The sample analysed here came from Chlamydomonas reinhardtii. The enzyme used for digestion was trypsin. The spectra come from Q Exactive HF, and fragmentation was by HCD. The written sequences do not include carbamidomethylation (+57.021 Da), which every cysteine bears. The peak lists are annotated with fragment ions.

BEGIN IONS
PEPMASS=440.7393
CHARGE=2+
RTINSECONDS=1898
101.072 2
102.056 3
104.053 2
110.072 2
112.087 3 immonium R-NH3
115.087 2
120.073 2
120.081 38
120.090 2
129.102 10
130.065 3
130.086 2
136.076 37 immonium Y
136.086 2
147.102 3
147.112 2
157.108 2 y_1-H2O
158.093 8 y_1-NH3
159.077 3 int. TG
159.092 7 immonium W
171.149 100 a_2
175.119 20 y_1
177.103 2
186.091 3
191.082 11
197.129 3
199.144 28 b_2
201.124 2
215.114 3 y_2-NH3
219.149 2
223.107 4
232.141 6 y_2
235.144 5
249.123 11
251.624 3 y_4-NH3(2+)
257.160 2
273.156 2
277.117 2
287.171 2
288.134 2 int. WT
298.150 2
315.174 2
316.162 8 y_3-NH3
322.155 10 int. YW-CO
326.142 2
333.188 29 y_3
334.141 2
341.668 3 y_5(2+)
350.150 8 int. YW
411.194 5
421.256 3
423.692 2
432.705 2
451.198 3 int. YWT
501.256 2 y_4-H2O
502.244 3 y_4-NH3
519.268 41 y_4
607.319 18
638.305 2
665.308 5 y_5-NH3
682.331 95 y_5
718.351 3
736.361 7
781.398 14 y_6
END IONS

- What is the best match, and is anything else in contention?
  VVYWTGR
Probability correct: 0.99

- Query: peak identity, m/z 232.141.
  The peak at m/z 232.141 belongs to y_2, i.e. the last 2 residues (GR), charge 1+.